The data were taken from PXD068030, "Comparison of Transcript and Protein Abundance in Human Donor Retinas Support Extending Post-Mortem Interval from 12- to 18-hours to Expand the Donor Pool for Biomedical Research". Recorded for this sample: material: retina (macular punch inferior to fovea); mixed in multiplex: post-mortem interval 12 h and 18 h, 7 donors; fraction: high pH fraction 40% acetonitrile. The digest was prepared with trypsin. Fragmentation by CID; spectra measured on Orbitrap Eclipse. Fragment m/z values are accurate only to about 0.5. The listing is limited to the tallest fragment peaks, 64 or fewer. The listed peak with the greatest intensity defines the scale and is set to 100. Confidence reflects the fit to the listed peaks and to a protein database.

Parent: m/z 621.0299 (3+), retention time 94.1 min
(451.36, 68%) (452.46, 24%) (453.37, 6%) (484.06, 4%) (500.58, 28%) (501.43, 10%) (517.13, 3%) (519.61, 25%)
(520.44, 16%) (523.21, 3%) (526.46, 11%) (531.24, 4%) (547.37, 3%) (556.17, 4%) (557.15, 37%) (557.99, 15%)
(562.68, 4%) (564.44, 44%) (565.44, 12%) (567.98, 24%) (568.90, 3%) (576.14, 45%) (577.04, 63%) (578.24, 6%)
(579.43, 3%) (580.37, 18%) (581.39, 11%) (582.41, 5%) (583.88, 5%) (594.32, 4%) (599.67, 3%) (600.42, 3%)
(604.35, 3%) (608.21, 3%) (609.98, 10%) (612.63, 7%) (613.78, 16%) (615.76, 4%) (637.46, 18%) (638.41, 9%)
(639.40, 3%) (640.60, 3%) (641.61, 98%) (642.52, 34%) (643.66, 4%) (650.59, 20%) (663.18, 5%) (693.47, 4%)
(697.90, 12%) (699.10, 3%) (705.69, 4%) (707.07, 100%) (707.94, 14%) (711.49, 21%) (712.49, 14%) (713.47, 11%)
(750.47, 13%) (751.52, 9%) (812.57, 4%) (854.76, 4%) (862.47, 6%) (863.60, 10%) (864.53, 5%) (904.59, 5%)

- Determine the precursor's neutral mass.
  From (m/z − 1.00728) × 3 we get 1860.068 Da.

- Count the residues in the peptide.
  Length: 11 residues.

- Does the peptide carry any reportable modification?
  Yes. Modification(s): a TMTpro tag on the N-terminus and a TMTpro tag on K11.

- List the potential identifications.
  [TMTpro]-GYSILQAIMEK[TMTpro]
Confidence: 95%
Also possible: -

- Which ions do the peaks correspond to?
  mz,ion
451.36,y1
452.46,y1 isotope
519.61,b7^2+
576.14,b8^2+
580.37,y2
641.61,b9^2+
693.47,y3-H2O
711.49,y3
750.47,y10^2+

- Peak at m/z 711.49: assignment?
  m/z 711.49 is y3: the last 3 residues (MEK), charge 1+.

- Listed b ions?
  b7, b8 and b9.